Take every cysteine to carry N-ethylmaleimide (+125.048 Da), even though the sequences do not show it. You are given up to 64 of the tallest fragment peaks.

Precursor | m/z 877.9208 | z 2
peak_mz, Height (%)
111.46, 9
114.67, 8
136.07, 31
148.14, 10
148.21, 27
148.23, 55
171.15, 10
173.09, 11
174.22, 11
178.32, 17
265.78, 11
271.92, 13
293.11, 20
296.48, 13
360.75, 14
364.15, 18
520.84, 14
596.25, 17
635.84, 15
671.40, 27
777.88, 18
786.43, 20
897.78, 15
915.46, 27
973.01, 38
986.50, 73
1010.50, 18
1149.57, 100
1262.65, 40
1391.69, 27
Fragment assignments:
136.07 → Imm-Y
173.09 → a2
293.11 → int. YE
364.15 → b3
671.40 → y5
777.88 → y12(2+)
786.43 → y6
915.46 → y7
986.50 → y8
1149.57 → y9
1262.65 → y10
1391.69 → y11
Suggested sequence: EAYELYAEDFHIVR
Conf.: 99%
Elemental formula: C81H115N19O25; Precursor mass error: -2.3 ppm; Bonds covered: 8 of 13; Precursor neutral mass: 1753.827 Da; Stretches of unproven order: E1-A2, F10-R14

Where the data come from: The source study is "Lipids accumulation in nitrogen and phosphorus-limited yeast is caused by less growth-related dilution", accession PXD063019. The study's record names Yarrowia lipolytica and Rhodotorula toruloides. Sample conditions: strain: IFO0880; material: cells; method: label-free data-dependent acquisition, Orbitrap Fusion Lumos. Protease for the digest: trypsin. Fragmentation: HCD.